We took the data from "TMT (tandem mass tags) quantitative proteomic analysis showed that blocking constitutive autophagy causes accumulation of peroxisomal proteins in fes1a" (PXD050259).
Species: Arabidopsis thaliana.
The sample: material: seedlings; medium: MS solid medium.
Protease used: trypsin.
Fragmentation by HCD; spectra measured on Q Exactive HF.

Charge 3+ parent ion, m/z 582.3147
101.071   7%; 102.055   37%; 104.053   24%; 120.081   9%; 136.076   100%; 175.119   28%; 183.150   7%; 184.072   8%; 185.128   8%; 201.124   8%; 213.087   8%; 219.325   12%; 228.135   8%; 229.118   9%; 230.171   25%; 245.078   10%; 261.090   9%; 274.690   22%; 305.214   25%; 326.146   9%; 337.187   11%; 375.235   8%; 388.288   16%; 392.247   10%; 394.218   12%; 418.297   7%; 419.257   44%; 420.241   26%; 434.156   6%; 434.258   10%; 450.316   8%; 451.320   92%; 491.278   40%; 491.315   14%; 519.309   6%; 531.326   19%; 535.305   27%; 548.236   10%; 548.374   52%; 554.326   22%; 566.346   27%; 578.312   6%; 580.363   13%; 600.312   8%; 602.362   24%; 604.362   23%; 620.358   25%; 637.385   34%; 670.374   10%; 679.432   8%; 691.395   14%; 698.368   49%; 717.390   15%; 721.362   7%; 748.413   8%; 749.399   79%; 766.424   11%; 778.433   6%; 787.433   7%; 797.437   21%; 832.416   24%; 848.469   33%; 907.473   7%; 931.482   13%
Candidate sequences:
  (tmtpro)-SVEEVMEGEK(tmtpro) (99%)
Chemical formula: C62[13C]14H127N13[15N]4O26S
Monoisotopic mass: 1743.9210 Da
Precursor mass error: +0.7 ppm
Bond coverage: 9 of 9
Protein match: UDP-glycosyltransferase 74E2 (UGT74E2, Q9SYK9)
Residues: 407-416
Organism: Arabidopsis thaliana
Ion assignments:
mz,ion
451.32,y(1)
580.36,y(2)
637.39,y(3)
766.42,y(4)
392.25,b(1)
491.32,b(2)
620.36,b(3)
749.40,b(4)
848.47,b(5)
748.41,y(4)-H2O
102.06,Imm-E
104.05,Imm-M
305.21,tag ion